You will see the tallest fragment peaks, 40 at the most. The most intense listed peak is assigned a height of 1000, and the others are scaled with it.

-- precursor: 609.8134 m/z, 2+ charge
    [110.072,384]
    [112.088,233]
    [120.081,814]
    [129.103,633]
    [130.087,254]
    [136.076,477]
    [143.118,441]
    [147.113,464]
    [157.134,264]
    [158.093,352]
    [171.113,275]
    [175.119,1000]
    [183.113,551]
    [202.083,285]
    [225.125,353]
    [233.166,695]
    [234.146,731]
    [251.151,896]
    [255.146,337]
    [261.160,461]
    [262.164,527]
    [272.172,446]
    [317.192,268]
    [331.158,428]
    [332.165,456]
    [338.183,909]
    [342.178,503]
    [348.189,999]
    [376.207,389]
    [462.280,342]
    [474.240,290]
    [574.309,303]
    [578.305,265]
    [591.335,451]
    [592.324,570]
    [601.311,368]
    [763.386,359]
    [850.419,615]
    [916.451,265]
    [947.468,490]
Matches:
1. LSAPSGQAFANR (prob. 0.90)
Elemental formula: C52H83N17O17; Calculated mass: 1217.6153 Da; Mass error: -2.5 ppm; Intensity explained: 26%; Cleavages seen: 5 of 11; From protein: CBM21 domain-containing protein (NCU08779, U9W3Q8); Neutral mass: 1217.612 Da
Fragment matches: y1 (175.119); y5 (578.305); y7 (763.386); y8 (850.419); y9 (947.468); y9^2+ (474.240); y1-17 (158.093); b2-18 (183.113); imm. R-17 (112.088); imm. F (120.081)

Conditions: Sample source (organism): Neurospora crassa. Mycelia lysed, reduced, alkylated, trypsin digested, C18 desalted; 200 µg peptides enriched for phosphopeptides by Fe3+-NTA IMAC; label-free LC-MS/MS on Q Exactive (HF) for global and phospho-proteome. The sample: strain: FGSC 2489; genotype: wild type; medium: Vogel's salts, pre-grown on 2% sucrose; treatment: cellobiose; dose: 0.5%; time: 2 minute. Digestion protease: trypsin.